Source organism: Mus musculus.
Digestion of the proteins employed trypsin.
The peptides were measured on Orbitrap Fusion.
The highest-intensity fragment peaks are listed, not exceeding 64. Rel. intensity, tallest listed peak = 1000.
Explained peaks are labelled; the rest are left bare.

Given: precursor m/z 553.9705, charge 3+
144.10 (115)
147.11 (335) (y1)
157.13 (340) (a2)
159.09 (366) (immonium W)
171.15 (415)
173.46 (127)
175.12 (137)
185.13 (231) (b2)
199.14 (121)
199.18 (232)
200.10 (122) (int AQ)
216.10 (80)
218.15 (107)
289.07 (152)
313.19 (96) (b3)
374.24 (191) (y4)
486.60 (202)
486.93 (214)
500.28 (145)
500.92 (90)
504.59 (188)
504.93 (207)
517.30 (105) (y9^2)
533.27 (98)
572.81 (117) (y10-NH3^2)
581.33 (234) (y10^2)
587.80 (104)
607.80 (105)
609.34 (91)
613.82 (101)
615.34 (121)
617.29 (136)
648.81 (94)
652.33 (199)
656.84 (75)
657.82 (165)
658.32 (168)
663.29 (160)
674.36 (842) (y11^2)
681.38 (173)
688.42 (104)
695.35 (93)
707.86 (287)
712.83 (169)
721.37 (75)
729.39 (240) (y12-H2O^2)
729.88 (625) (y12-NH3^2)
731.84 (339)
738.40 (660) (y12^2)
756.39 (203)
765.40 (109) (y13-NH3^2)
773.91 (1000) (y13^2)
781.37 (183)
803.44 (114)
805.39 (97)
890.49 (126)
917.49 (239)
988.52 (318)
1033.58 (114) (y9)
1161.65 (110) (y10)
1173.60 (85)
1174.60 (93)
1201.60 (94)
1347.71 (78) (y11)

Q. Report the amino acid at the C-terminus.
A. It is lysine (K).

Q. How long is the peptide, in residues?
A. 14 amino acid residues.

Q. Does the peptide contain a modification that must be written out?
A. Negative.

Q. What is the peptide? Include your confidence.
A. IAQWQNFRLEGGLK
Assignment confidence: confident, 99%

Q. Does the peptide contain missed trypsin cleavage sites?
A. Count: 1. Location: after R8.